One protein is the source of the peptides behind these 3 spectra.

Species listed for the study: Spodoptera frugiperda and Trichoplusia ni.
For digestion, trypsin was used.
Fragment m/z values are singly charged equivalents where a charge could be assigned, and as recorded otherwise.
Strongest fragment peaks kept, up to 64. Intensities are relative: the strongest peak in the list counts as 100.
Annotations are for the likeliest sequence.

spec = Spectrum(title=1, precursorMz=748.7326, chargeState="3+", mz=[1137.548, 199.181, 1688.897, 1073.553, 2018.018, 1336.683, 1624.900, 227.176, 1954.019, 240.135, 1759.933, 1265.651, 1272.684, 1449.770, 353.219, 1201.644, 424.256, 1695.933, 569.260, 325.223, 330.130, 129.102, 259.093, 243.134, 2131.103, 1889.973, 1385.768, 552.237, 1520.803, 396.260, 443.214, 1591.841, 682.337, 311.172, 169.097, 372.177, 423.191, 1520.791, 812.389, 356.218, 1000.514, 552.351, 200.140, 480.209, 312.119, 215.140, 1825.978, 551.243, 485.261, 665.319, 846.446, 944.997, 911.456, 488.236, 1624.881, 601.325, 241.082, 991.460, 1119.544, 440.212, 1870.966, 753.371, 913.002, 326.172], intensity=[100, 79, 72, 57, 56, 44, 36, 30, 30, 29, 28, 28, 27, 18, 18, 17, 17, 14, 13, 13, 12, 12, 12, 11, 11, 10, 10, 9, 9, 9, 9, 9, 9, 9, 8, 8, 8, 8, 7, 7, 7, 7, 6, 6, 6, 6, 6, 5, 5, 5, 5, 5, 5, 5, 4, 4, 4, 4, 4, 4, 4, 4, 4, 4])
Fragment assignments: 423.191 y3, 552.237 y4, 665.319 y5, 812.389 y6, 911.456 y7, 1137.548 y9, 1265.651 y10, 1336.683 y11, 1449.770 y12, 1520.803 y13, 1591.841 y14, 1688.897 y15, 1759.933 y16, 944.997 y17^2+, 2018.018 y18, 2131.103 y19, 227.176 b2, 356.218 b3, 485.261 b4, 129.102 y1-18, 488.236 y4-64, 1073.553 y9-64, 1119.544 y9-18, 1201.644 y10-64, 1272.684 y11-64, 1385.768 y12-64, 1624.900 y15-64, 1695.933 y16-64, 1870.966 y17-18, 1954.019 y18-64, 1000.514 y18-18^2+, 199.181 a2, 169.097 internal AP, 200.140 internal AK, 215.140 internal IE-28, 240.135 internal APA, 241.082 internal EE-18, 243.134 internal IE, 259.093 internal EE, 311.172 internal APAA, 312.119 internal EEA-18, 326.172 internal PEV, 330.130 internal EEA, 353.219 internal PAAI, 372.177 internal IEE, 424.256 internal PAAIA, 443.214 internal IEEA, 552.351 internal PAAIAK
Best match: IIEEAPAAIAKPEVFIEM(ox)EK 99%

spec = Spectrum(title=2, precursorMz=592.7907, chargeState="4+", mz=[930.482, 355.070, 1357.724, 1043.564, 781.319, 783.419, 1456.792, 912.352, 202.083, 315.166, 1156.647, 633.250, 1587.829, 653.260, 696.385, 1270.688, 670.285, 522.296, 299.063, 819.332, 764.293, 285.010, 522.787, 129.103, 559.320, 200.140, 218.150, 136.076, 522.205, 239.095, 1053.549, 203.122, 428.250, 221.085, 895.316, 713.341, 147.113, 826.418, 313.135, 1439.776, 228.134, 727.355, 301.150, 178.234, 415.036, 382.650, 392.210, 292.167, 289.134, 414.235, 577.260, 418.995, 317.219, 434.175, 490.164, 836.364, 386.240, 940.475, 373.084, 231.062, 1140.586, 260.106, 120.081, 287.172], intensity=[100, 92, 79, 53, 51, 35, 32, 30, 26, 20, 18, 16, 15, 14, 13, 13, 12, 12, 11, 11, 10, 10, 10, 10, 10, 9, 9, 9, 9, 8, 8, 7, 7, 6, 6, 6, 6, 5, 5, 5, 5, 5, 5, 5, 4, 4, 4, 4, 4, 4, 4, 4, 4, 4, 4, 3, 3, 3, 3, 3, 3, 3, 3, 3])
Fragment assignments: 147.113 y1, 218.150 y2, 317.219 y3, 559.320 y5, 696.385 y6, 783.419 y7, 392.210 y7^2+, 930.482 y8, 1043.564 y9, 1156.647 y10, 1270.688 y11, 1357.724 y12, 1456.792 y13, 1587.829 y14, 292.167 b2, 653.260 b5, 781.319 b6, 912.352 b7, 129.103 y1-18, 200.140 y2-18, 428.250 y4-17, 1439.776 y13-17, 764.293 b6-17, 382.650 b6-17^2+, 202.083 internal SN, 228.134 internal NI, 231.062 internal DD, 260.106 internal MQ, 301.150 internal VSN, 315.166 internal SNI, 414.235 internal VSNI, 490.164 internal DDMQ, 120.081 immonium F, 136.076 immonium Y
Best match: YKDDMQMVSNIIFSHNQVAK 99%

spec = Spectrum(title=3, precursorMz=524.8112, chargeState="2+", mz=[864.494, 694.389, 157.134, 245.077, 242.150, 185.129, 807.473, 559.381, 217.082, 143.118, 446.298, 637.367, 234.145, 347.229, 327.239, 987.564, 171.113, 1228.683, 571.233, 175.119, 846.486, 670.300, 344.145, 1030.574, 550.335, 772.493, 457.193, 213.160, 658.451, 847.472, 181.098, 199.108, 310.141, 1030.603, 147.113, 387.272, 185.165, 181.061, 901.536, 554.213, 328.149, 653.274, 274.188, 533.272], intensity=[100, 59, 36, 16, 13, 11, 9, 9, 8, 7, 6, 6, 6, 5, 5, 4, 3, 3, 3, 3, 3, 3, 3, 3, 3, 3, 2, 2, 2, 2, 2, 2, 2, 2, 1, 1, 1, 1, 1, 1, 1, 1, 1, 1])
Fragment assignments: 175.119 y1, 274.188 y2, 387.272 y3, 550.335 y4, 637.367 y5, 694.389 y6, 807.473 y7, 864.494 y8, 185.129 b2, 242.150 b3, 846.486 y8-18, 847.472 y8-17, 157.134 a2, 143.118 internal IG-28, 171.113 internal IG, 185.165 internal IV-28, 213.160 internal IV
Best match: AIGIGSYIVR 99%

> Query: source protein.
Acetyl-CoA carboxylase isoform X1 (LOC113498903, A0A7E5W2N9, Trichoplusia ni).